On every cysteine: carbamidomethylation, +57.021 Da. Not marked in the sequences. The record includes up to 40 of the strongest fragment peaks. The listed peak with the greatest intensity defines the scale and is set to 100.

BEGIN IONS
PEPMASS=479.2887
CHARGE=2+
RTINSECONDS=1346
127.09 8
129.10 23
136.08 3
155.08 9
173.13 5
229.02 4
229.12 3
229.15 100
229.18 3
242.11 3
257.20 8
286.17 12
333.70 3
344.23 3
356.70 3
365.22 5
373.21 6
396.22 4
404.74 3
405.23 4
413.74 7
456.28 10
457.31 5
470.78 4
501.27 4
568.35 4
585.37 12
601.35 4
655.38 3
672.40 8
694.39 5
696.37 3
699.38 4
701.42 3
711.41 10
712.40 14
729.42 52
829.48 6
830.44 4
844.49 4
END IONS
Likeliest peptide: KKSIQSGPL [0.99]
Modified residues: none
Calculated mass: 956.5655 Da
Cleavages seen: 8 of 8
Neutral mass: 956.563 Da
Order not fixed by the main ion series: none
Labelled peaks: {"internal GP-CO": 127.09, "internal GP": 155.08, "y2": 229.15, "internal SGP": 242.11, "b2": 257.20, "y3": 286.17, "b3": 344.23, "b7-NH3^2+": 356.70, "b7^2+": 365.22, "y4": 373.21, "b8-H2O^2+": 404.74, "b8-NH3^2+": 405.23, "b8^2+": 413.74, "b4": 457.31, "prec-NH3^2+": 470.78, "y5": 501.27, "b5-NH3": 568.35, "b5": 585.37, "b6-NH3": 655.38, "b6": 672.40, "b7-H2O": 711.41, "b7-NH3": 712.40, "b7": 729.42, "y8": 829.48}

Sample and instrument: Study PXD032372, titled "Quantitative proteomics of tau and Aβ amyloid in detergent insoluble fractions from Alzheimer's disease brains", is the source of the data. Organism(s): Homo sapiens. Sample details: material: frontal cortex; clinical group: Alzheimer's disease. The protein sample was treated with Lys-N for digestion. Instrument used: Orbitrap Eclipse. Fragmentation used: HCD.